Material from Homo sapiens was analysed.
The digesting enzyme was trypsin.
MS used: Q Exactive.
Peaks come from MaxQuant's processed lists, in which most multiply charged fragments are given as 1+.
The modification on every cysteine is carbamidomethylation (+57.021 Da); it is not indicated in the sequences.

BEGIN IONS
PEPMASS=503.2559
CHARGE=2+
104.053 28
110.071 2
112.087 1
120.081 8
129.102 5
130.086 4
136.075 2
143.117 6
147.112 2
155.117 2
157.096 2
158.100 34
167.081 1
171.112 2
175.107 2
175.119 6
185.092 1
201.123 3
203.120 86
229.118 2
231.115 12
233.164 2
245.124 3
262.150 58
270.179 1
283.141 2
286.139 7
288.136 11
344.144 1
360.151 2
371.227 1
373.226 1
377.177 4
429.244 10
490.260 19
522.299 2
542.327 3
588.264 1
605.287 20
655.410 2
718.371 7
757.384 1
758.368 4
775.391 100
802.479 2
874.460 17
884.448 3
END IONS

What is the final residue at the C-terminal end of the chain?
Arginine, symbol R.

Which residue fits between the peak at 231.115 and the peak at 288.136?
Delta = 57.021; match: glycine (G) (residue mass 57.021).

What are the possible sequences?
MVGLDIDSR (confidence 0.99)

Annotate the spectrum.
104.053  Imm-M
112.087  Imm-R-NH3
129.102  int. VG-CO
143.117  int. GL-CO
157.096  int. VG
171.112  int. GL
175.119  y1
201.123  int. LD-CO
203.120  a2
229.118  int. LD
231.115  b2
245.124  y2-NH3
262.150  y2
270.179  int. VGL
286.139  int. GLD
288.136  b3
344.144  int. DID
360.151  y3-NH3
377.177  y3
490.260  y4
588.264  y5-NH3
605.287  y5
718.371  y6
757.384  y7-H2O
758.368  y7-NH3
775.391  y7
874.460  y8

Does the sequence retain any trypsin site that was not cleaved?
Zero.

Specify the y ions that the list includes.
y1, y2, y3, y4, y5, y6, y7 and y8.

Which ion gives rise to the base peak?
Peak m/z 775.391 -> y7: the last 7 residues (GLDIDSR), charge 1+.